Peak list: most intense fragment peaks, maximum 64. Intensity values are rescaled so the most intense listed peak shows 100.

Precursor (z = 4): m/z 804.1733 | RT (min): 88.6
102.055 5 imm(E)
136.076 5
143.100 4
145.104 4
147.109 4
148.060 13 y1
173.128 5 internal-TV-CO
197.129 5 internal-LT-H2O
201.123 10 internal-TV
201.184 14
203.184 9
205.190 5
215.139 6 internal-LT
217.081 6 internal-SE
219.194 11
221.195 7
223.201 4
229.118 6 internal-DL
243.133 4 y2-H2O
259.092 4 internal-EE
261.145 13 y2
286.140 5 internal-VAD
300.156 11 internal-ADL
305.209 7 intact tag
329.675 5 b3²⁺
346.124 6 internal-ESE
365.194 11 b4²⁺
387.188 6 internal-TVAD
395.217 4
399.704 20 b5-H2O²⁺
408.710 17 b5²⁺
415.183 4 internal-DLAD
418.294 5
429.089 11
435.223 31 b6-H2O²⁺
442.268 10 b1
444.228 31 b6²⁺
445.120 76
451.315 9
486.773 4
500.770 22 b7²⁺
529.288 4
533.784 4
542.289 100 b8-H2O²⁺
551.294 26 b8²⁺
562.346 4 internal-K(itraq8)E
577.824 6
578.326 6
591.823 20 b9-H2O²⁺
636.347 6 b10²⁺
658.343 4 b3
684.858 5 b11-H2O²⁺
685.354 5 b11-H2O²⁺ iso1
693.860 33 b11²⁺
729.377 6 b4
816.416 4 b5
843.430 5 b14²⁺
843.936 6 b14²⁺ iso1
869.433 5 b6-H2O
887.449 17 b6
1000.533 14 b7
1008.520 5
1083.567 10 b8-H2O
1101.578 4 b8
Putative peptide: (itraq8)-HSEASALTVADLADLFTK(itraq8)ESEELE (confidence 0.99)
PTMs: an iTRAQ 8-plex tag on the N-terminus and an iTRAQ 8-plex tag on K18
Precursor error: +2.8 ppm
Explained intensity: 73%
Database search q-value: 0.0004
Neutral mass: 3212.664 Da

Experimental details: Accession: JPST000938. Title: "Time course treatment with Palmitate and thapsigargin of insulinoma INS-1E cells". The sample was obtained from Rattus rattus. Sample details: material: INS-1E insulinoma cells; strain: INS-1E. The digestion used trypsin. Instrument used: LTQ Orbitrap Velos. Fragmentation used: HCD.